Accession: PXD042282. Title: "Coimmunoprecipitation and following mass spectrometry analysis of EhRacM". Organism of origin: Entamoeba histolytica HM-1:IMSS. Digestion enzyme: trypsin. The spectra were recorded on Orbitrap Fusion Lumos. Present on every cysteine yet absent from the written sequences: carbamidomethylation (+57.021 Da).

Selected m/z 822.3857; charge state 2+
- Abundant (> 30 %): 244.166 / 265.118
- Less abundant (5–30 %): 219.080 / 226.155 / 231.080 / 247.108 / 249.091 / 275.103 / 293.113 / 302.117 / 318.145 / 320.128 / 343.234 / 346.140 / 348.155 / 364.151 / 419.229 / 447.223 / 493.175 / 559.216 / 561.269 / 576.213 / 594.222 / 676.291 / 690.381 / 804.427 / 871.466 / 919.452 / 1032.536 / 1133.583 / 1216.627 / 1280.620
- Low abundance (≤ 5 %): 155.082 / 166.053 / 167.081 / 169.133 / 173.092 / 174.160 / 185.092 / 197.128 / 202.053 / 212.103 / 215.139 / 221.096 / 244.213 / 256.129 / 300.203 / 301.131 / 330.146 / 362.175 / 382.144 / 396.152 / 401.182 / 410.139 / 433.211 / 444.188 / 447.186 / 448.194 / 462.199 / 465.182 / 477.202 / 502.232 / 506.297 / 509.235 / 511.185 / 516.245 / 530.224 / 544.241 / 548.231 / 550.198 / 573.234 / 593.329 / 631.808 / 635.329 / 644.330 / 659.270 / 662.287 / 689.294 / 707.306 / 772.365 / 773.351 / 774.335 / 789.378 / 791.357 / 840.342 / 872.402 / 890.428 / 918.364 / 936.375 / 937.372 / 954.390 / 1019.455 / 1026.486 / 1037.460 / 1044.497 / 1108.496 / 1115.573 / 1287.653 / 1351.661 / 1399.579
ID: EYAM[Oxidation]TLDNPSYVPK
Confidence in the match: 99%
Not ruled out: none close
PTMs: oxidation on M4
Molecular formula: C73H110N16O25S
Calculated monoisotopic mass: 1642.7549 Da
Precursor mass error: +1.2 ppm
Intensity explained: 75%
Backbone bonds with an ion: 11 of 13
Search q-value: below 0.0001
Residues the ladder does not order: E1-Y2, P13-K14
Marked peaks: y2+ (244.166); a2+ (265.118); y8+ (919.452); y10+ (1133.583); y6+ (690.381); b3-H2O+ (346.140); y3+ (343.234); y9+ (1032.536); y7+ (804.427); y2-H2O+ (226.155); b2+ (293.113); b3+ (364.151); internal AM[Oxidation] (219.080); b4-H2O+ (493.175); internal PSYV (447.223); b5-H2O+ (594.222); internal AM[Oxidation]T-H2O (302.117); b2-H2O+ (275.103); internal M[Oxidation]T (249.091); y11+ (1280.620); y11-CH4SO+ (1216.627); internal PSY (348.155); internal AM[Oxidation]T (320.128); internal M[Oxidation]T-H2O (231.080); y12+ (1351.661); y10-H2O+ (1115.573); y12-CH4SO+ (1287.653); y11-H2O++ (631.808); b4+ (511.185); b6-H2O+ (707.306); y4+ (506.297); internal VP (197.128); internal NPSY (462.199); internal PS (185.092); internal M[Oxidation]T-CO (221.096); internal PSY-H2O (330.146); b5-CH4SO+ (548.231); y5+ (593.329); b8+ (954.390); internal M[Oxidation]TLD (477.202); internal VP-CO (169.133); internal YAM[Oxidation] (382.144); b8-H2O+ isotope (937.372); internal PS-H2O (167.081); b8-H2O+ (936.375); internal NP (212.103); b4-CH4SO+ (447.186); internal M[Oxidation]TL (362.175); b7+ (840.342); internal TL (215.139); internal AM[Oxidation]TL (433.211)